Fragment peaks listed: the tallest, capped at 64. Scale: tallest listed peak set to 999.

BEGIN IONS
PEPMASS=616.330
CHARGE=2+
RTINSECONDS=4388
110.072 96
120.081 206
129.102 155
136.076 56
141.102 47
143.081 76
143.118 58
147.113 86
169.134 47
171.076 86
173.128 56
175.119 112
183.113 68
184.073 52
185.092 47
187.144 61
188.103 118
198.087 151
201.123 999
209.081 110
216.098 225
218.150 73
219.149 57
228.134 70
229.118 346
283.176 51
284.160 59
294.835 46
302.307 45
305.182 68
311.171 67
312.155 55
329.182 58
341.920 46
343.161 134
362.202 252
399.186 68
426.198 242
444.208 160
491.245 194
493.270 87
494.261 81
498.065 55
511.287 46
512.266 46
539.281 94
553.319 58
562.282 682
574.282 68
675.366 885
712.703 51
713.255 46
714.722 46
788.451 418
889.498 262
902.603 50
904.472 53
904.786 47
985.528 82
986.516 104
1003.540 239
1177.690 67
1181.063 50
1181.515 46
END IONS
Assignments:
y1 147.113
y2 218.150
y3 305.182
y4 362.202
y5 491.245
y6 562.282
y7 675.366
y8 788.451
y9 889.498
y10 1003.540
b2 229.118
b3 343.161
b4 444.208
y1-H2O 129.102
y7-H2O(2+) 329.182
y10-H2O 985.528
y10-NH3 986.516
y10-H2O(2+) 493.270
b4-H2O 426.198
b5-H2O 539.281
a2 201.123
NT-CO internal 188.103
NT-H2O internal 198.087
NT internal 216.098
LN internal 228.134
Putative peptide: DLNTLIAEGSAK, 0.99
Chemical formula: C52H90N14O20; Monoisotopic mass: 1230.6456 Da; Intensity explained: 71%; Cleavages seen: 10 of 11; Order not fixed by the main ion series: D1-L2

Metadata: Sample origin: Phaffia rhodozyma. Conditions of this sample: strain: CBS 6938; material: cells; time: 12 h culture; extract: K-ε-GG ubiquitin remnant peptide enrichment. Enzymatic digestion was performed using trypsin. The instrument in this experiment was Q Exactive HF-X; ions were fragmented by HCD.